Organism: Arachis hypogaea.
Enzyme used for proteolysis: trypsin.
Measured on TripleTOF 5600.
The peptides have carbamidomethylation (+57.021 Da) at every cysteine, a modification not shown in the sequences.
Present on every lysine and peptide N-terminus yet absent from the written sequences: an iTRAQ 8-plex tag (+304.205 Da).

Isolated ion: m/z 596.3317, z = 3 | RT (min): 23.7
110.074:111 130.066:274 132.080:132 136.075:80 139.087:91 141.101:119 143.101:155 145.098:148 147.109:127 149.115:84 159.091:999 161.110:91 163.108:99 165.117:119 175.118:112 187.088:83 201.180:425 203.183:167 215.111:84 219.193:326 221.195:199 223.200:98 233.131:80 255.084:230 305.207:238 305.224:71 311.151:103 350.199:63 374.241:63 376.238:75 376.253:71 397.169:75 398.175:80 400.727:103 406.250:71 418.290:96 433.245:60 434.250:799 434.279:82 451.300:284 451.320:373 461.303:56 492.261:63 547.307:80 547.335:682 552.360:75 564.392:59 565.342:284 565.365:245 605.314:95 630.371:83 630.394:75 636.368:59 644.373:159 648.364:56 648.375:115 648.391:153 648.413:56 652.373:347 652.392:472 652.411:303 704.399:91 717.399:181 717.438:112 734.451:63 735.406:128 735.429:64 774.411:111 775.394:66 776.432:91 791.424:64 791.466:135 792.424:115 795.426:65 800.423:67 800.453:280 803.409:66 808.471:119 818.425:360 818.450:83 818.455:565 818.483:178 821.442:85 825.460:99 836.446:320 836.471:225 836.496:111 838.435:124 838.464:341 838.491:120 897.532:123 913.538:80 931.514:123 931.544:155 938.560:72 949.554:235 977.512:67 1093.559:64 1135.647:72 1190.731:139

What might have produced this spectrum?
ELTSTIWSNK (0.99)

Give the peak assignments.
y1 = 451.320; y2 = 565.365; y3 = 652.392; y4 = 838.464; b1 = 434.250; b2 = 547.335; b3 = 648.391; b4 = 735.429; b5 = 836.471; b6 = 949.554; b7 = 1135.647; y4-NH3 = 821.442; b3-H2O = 630.371; b4-H2O = 717.399; b5-H2O = 818.455; b6-H2O = 931.544; a5 = 808.471; imm(W) = 159.091

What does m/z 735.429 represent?
The peak at m/z 735.429 belongs to b4, i.e. the first 4 residues (ELTS), charge 1+.